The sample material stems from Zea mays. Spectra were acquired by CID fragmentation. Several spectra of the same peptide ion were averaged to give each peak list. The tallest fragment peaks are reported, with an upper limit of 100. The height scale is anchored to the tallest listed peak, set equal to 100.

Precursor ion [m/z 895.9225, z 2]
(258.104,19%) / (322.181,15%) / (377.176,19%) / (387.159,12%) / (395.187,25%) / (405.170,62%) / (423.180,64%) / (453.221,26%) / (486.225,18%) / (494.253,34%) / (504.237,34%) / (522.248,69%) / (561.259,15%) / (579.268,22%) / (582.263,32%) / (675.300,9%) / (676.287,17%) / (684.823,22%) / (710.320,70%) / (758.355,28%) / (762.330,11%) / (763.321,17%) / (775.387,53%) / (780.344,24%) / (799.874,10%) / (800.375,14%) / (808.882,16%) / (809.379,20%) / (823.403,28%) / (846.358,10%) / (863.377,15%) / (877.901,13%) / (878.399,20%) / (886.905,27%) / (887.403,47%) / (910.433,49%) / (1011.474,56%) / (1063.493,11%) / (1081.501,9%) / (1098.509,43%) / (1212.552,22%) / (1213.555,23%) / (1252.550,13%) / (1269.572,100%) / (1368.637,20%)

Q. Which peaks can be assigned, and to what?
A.
m/z 258.10: b3-H2O
m/z 322.18: y2
m/z 395.19: a4
m/z 405.17: b4-H2O
m/z 423.18: b4
m/z 453.22: y3
m/z 494.25: a5
m/z 504.24: b5-H2O
m/z 522.25: b5
m/z 561.26: b6-H2O
m/z 579.27: b6
m/z 582.26: y4
m/z 675.30: b7-H2O
m/z 676.29: b7-NH3
m/z 684.82: y12 2+
m/z 710.32: y5
m/z 758.36: y13 2+
m/z 762.33: b8-H2O
m/z 763.32: b8-NH3
m/z 780.34: b8
m/z 799.87: y14-H2O 2+
m/z 800.38: y14-H2O 2+ isotope
m/z 808.88: y14 2+
m/z 809.38: y14 2+ isotope
m/z 823.40: y6
m/z 863.38: b9-H2O
m/z 886.91: precursor-H2O 2+
m/z 887.40: precursor-NH3 2+
m/z 910.43: y7
m/z 1011.47: y8
m/z 1063.49: b11-H2O
m/z 1081.50: b11
m/z 1098.51: y9
m/z 1212.55: y10
m/z 1213.56: y10 isotope
m/z 1252.55: y11-NH3
m/z 1269.57: y11
m/z 1368.64: y12

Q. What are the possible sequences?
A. SSTFVGNSTSIQEMFR 99%